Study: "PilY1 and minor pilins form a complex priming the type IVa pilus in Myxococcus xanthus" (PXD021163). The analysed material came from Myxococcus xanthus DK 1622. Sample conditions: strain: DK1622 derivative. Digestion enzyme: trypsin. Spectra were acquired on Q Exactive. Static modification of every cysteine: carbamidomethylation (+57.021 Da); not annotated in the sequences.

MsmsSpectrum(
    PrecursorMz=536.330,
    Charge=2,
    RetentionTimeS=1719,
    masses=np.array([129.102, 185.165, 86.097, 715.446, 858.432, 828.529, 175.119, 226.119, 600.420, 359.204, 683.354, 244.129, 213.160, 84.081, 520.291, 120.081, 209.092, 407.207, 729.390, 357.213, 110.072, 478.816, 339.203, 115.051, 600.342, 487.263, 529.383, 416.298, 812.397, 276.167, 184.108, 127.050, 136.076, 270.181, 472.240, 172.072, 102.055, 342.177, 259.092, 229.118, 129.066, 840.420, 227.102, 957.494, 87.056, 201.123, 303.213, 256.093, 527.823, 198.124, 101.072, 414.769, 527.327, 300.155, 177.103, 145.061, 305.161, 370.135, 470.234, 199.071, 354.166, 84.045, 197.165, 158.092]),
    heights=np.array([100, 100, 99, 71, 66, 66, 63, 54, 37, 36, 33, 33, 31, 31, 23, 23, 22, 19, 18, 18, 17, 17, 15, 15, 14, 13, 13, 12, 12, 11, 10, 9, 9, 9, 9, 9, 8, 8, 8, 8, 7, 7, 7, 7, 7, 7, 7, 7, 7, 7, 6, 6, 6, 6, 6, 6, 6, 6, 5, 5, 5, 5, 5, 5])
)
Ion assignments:
imm(K-NH3): 84.081
imm(L/I): 86.097
y1-NH3: 158.092
y1: 175.119
int. LD-CO: 201.123
b2-H2O: 226.119
b2-NH3: 227.102
int. LD: 229.118
b2: 244.129
int. LDA: 300.155
y2: 303.213
b3-H2O: 339.203
b3: 357.213
y7 2+: 414.769
y3: 416.298
b4: 472.240
y8 2+: 478.816
prec-H2O 2+: 527.327
y4: 529.383
y5: 600.420
y6: 715.446
y7: 828.529
Suggested sequence: DKLDAIIKR (prob. 0.99)
Mods: none; Calculated monoisotopic mass: 1070.6448 Da; Intensity explained: 45%; Bond coverage: 8 of 8; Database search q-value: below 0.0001; Taxon: Myxococcus xanthus; Precursor neutral mass: 1070.645 Da